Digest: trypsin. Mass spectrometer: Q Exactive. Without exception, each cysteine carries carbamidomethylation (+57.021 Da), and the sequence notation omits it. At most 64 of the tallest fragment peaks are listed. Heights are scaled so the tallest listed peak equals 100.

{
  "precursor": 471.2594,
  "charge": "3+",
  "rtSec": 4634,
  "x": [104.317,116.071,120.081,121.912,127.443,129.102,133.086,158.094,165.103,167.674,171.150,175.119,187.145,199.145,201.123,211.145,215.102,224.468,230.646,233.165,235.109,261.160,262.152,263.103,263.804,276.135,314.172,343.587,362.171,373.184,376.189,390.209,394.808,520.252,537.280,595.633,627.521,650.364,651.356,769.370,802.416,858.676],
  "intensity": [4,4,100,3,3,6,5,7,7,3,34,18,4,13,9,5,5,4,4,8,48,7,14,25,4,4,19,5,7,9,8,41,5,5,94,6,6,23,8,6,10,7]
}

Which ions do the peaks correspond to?
y1 +R at 175.119, y2 +S at 262.152, y3 +Q at 390.209, y4 +F at 537.280, y5 +L at 650.364, b2 +VV at 199.145, b3 +D at 314.172, y1-17 at 158.094, y3-17 at 373.184, y4-17 at 520.252, a2 at 171.150, int LS at 201.123, int VD at 215.102, int FL-28 at 233.165, int DF-28 at 235.109, int FL at 261.160, int DF at 263.103, int FQ at 276.135, int VDF at 362.171, int DFL at 376.189, imm(F) at 120.081

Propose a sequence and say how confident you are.
VVDFLSTLFQSR - confident, 99%

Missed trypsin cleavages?
None.